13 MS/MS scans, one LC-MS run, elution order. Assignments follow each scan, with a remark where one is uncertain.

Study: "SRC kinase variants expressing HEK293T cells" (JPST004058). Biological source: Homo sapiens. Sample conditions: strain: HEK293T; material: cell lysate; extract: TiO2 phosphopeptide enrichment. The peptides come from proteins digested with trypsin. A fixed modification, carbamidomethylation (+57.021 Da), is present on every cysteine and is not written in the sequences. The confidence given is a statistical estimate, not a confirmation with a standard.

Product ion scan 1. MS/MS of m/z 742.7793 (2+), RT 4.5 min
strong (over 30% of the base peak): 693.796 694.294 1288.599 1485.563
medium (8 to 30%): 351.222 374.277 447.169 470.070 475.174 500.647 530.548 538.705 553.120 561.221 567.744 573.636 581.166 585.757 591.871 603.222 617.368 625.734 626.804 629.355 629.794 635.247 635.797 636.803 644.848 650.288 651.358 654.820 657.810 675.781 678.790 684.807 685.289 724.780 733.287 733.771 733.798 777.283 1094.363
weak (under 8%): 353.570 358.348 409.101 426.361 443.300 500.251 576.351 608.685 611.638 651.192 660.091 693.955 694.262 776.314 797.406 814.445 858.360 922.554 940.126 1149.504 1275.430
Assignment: SEEEQS(ph)SSS(ph)VKK
Assignment confidence: more likely than not, 70%
Also possible: SEEEQS(ph)S(ph)SSVKK (less likely, 10%); SEEEQS(ph)SS(ph)SVKK (less likely, 5%)
The fragments leave the site open.
Protein's organism: Homo sapiens
Peak assignments (top candidate):
mz,ion
374.277,y3
443.300,y4-H3PO4
447.169,a4
475.174,b4
561.221,y9-H2O++
585.757,y10-H3PO4++
603.222,b5
617.368,y6-H3PO4
625.734,y10-H2O++
650.288,y11-H3PO4++
693.796,precursor-H3PO4++
694.294,precursor-H3PO4++ 13C
733.771,precursor-H2O++

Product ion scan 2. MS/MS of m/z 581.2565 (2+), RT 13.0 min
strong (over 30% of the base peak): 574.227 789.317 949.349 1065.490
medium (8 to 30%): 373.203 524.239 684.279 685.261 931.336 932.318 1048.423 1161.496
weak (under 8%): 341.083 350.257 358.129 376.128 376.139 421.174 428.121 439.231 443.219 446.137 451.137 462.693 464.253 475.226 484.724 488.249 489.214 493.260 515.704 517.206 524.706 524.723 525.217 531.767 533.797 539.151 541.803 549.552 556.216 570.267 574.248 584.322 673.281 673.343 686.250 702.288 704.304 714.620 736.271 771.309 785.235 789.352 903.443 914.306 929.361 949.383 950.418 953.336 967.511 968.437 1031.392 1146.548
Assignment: IVCSQPY(ph)SK
Assignment confidence: almost certain, 99%
Matched intensity: 67%
Protein's organism: Homo sapiens
Order not fixed by the main ion series: P6-K9
Peak assignments:
mz,ion
376.128,int. CSQ
428.121,int. PY(ph)S
515.704,y8-H2O++
524.706,y8++
556.216,y4-H2O
570.267,b5-H2O
574.227,y4
684.279,y5-H2O
685.261,y5-NH3
702.288,y5
771.309,y6-H2O
789.317,y6
931.336,y7-H2O
932.318,y7-NH3
949.349,y7
1031.392,y8-NH3
1048.423,y8
1161.496,precursor

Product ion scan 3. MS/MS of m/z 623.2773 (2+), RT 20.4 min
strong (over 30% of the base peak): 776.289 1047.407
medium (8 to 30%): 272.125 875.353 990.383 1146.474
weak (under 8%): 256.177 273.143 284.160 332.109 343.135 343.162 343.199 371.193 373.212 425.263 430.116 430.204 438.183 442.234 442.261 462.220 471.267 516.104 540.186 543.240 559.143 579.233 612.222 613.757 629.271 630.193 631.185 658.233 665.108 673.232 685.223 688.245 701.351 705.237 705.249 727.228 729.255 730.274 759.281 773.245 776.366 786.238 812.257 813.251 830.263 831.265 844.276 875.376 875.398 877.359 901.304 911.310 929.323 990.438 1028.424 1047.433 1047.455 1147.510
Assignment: VVGDVAY(ph)DEAK
Assignment confidence: almost certain, 99%
Matched intensity: 66%
Protein's organism: Homo sapiens
Order not fixed by the main ion series: D8-K11
Peak assignments:
mz,ion
272.125,int. VGD
343.162,int. GDVA
343.199,a4
371.193,b4
438.183,y7++
462.220,y4
559.143,int. AY(ph)DE
705.249,y5
776.289,y6
875.353,y7
990.383,y8
1047.407,y9
1146.474,y10

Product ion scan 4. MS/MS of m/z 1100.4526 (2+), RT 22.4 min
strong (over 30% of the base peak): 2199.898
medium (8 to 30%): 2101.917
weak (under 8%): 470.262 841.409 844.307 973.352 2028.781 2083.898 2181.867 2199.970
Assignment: GLAEVQQDGEAEEGATS(ph)DGEK
Assignment confidence: about even, 40%
Also possible: GLAEVQQDGEAEEGAT(ph)SDGEK (less likely, 20%)
The fragments leave the site open.
Peak assignments (top candidate):
mz,ion
470.262,b5
841.409,b8
844.307,y8
973.352,y9
2199.898,precursor

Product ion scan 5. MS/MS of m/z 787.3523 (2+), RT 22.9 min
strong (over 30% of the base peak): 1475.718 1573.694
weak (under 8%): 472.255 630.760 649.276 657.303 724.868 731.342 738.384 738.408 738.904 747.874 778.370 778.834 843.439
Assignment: LRSDAGLES(ph)DTAMK
Assignment confidence: less likely, 35%
Also possible: LRSDAGLESDT(ph)AMK (less likely, 20%)
The fragments leave the site open.
Peak assignments (top candidate):
mz,ion
472.255,b4
778.834,precursor-NH3++
1573.694,precursor

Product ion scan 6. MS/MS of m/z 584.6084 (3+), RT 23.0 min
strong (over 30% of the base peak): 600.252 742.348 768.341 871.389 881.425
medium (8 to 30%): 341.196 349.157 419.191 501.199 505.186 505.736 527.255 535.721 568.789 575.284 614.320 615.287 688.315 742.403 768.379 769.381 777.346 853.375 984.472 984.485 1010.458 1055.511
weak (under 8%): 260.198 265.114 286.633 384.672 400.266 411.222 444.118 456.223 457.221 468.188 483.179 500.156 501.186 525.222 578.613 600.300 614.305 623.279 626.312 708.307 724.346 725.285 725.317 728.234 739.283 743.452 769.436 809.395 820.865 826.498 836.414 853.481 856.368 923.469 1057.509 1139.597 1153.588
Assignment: RTY(ph)VPALEQSADGHK
Assignment confidence: almost certain, 99%
Matched intensity: 59%
Protein's organism: Homo sapiens
Order not fixed by the main ion series: R1-Y3, Q9-S10, G13-K15
Peak assignments:
mz,ion
341.196,y3
349.157,b5++
384.672,b6++
411.222,int. PALE
456.223,y4
483.179,b3-H2O
501.186,b3
505.736,b8++
527.255,y5
578.613,precursor-H2O+++
600.252,b4
626.312,y12++
724.346,y7-H2O
725.317,y7-NH3
742.348,y7
768.341,b6
853.375,y8-H2O
871.389,y8
881.425,b7
984.472,y9
1010.458,b8
1055.511,y10

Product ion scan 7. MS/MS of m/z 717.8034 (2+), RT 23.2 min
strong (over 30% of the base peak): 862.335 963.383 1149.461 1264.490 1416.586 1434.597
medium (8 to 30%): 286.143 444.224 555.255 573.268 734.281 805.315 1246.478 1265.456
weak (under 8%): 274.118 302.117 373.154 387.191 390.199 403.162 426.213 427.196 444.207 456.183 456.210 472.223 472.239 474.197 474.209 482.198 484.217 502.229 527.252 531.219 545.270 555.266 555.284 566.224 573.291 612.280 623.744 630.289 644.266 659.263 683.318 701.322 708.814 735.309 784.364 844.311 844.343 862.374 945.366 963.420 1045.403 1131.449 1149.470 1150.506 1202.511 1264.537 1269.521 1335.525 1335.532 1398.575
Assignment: VADWTGATY(ph)QDK
Assignment confidence: almost certain, 99%
Matched intensity: 78%
Protein's organism: Homo sapiens
Order not fixed by the main ion series: T8-Y9, Q10-K12
Peak assignments:
mz,ion
286.143,b3
373.154,int. ADW
390.199,y3
403.162,y6++
444.224,a4
472.223,b4
474.197,int. ADWT
482.198,y8++
545.270,a5
555.255,b5-H2O
566.224,y9-H2O++
573.268,b5
612.280,b6-H2O
623.744,y10-H2O++
630.289,b6
659.263,y11-H2O++
683.318,b7-H2O
701.322,b7
734.281,y5
784.364,b8-H2O
805.315,y6
862.335,y7
945.366,y8-H2O
963.383,y8
1045.403,b9
1131.449,y9-H2O
1149.461,y9
1246.478,y10-H2O
1264.490,y10
1335.525,y11
1434.597,precursor

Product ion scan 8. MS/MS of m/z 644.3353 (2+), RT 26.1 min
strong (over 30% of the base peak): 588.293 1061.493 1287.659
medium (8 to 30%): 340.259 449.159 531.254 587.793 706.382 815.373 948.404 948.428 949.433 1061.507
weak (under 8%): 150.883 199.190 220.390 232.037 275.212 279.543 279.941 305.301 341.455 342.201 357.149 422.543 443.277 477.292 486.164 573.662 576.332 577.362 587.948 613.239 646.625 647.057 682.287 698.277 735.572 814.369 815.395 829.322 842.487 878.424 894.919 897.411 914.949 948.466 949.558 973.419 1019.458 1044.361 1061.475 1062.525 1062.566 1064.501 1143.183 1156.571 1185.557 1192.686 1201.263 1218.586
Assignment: LLIY(ph)ETEAKK
Assignment confidence: almost certain, 99%
Matched intensity: 61%
Protein's organism: Homo sapiens
Order not fixed by the main ion series: Y4-E5, T6-A8
Peak assignments:
mz,ion
275.212,y2
340.259,b3
486.164,int. IY(ph)E
531.254,y8++
576.332,y5
587.793,y9++
588.293,y9++ 13C
948.404,y7
1061.493,y8
1156.571,y9-H2O
1287.659,precursor

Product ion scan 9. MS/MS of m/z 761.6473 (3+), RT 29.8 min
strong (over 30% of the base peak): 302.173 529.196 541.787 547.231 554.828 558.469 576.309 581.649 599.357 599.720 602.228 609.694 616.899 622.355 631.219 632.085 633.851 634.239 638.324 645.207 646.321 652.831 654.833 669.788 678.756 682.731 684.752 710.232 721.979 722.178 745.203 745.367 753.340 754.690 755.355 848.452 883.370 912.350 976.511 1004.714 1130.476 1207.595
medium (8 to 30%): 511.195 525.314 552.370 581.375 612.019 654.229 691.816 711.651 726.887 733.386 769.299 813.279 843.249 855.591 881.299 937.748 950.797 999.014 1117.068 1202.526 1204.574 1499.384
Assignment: S(ph)KSQDADS(ph)PGSSGAPENLTFK
Assignment confidence: about even, 45%
Also possible: SKS(ph)QDADS(ph)PGSSGAPENLTFK (less likely, 25%); S(ph)KS(ph)QDADSPGSSGAPENLTFK (less likely, 15%)
The fragments leave the site open.
Protein's organism: Homo sapiens
Peak assignments (top candidate):
mz,ion
511.195,b4
622.355,y5
645.207,b12-H2O++
652.831,y13++
682.731,b13++
733.386,y6-H2O
848.452,y7
881.299,b8-H3PO4
976.511,y9
1207.595,y12

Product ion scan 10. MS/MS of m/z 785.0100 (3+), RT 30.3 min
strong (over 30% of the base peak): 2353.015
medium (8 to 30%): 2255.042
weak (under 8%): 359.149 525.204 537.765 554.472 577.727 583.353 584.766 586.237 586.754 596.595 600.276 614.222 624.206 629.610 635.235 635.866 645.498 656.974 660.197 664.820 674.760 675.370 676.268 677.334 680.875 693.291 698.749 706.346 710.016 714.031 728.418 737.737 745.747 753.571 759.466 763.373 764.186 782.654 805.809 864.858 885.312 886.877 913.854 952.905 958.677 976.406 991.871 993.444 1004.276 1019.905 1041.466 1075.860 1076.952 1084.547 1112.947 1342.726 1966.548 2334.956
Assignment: RVS(ph)RSSFSS(ph)DPDESEGIPLK
Assignment confidence: less likely, 5%
Also possible: RVSRS(ph)SFSS(ph)DPDESEGIPLK (less likely, 5%); RVSRSS(ph)FSS(ph)DPDESEGIPLK (less likely, 5%); RVS(ph)RSSFS(ph)SDPDESEGIPLK (less likely, 5%)
The fragments leave the site open.
Peak assignments (top candidate):
mz,ion
577.727,b9++
586.237,b10-H3PO4++
635.235,b10++
674.760,b11-H2O++
805.809,b13++
864.858,b15-H3PO4++
1084.547,y10
2353.015,precursor

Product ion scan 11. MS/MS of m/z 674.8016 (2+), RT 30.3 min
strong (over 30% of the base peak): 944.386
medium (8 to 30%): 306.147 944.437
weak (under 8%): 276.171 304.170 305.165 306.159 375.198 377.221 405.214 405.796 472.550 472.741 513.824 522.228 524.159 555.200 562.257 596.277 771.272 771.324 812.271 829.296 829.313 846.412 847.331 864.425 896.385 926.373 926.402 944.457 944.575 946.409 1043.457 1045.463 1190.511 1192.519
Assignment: TGFVPSNY(ph)VER
Assignment confidence: more likely than not, 80%
Also possible: TGFVPS(ph)NYVER (less likely, 10%)
The fragments leave the site open.
Protein's organism: Homo sapiens
Peak assignments (top candidate):
mz,ion
306.147,b3
377.221,a4
405.214,b4
522.228,y8++
829.313,y6-H2O
847.331,y6
926.373,y7-H2O
944.386,y7
1043.457,y8
1190.511,y9

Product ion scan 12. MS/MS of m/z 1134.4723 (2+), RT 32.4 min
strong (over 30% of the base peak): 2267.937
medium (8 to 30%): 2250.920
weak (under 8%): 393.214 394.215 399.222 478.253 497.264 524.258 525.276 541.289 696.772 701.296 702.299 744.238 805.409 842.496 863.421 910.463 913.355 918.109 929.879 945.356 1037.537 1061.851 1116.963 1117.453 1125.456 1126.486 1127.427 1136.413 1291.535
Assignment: QPAIMPGQSY(ph)GLEDGSCSYK
Assignment confidence: less likely, 30%
Also possible: QPAIMPGQS(ph)YGLEDGSCSYK (less likely, 30%)
The fragments leave the site open.
Peak assignments (top candidate):
mz,ion
393.214,b4-NH3
524.258,b5-NH3
541.289,b5
701.296,y6
805.409,b8-H2O
910.463,b9
945.356,y8
1125.456,precursor-H2O++
2267.937,precursor

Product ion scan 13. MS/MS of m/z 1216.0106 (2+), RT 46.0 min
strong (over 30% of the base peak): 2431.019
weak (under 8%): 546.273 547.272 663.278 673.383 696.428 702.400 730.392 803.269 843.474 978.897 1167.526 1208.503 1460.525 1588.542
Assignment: GGNVFAALIQDQS(ph)EEEEEEEK
Assignment confidence: highly likely, 90%
Matched intensity: 88%
Protein's organism: Homo sapiens
Order not fixed by the main ion series: G1-F5, A7-L8, Q10-E16, E17-K21
Peak assignments:
mz,ion
546.273,b6
663.278,y5
730.392,b8
843.474,b9
978.897,y16++
1588.542,y12
2431.019,precursor